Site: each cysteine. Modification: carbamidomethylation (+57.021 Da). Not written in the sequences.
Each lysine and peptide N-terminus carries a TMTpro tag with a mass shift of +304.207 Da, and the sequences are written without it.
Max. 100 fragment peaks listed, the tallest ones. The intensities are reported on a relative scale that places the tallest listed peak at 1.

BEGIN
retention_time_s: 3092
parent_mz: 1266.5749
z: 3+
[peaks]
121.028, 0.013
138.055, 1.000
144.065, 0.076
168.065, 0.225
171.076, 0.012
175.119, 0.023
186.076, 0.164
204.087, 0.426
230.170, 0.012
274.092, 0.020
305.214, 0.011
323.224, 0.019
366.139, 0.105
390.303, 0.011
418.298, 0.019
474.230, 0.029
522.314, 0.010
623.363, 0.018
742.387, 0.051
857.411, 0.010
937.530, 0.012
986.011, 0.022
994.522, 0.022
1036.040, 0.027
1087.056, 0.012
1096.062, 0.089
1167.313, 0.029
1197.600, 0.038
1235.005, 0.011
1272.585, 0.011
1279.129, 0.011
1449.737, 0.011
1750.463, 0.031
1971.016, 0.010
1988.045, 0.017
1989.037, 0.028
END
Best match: LANLTQGEDQYYLR carrying about 1810 Da of N-glycan of unsettled composition (probable, 90%)
Precursor neutral mass: 3796.703 Da
Matched peaks: [(175.119, "y1"), (742.387, "y5"), (857.411, "y6"), (1272.585, "y10"), (418.298, "b1"), (390.303, "a1"), (138.055, "ox HexNAc fragment"), (144.065, "ox HexNAc fragment"), (168.065, "ox HexNAc-2H2O"), (186.076, "ox HexNAc-H2O"), (204.087, "ox HexNAc"), (366.139, "ox HexHexNAc"), (994.522, "Y0^2"), (1096.062, "Y1^2"), (1197.600, "Y2^2"), (1988.045, "Y0"), (305.214, "tag ion"), (1989.037, "Y0 isotope")]

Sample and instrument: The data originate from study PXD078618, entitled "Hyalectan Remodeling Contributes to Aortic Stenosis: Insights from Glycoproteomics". The sample was prepared from Homo sapiens. Experimental condition: material: aortic valve leaflet; extract: guanidine HCl extract, glycopeptide enriched (HILIC-Z); multiplexed groups: control valve, noncalcified and calcified regions of diseased valve, pooled reference. The peptides come from proteins digested with trypsin. Run on Orbitrap Ascend, fragmented with HCD.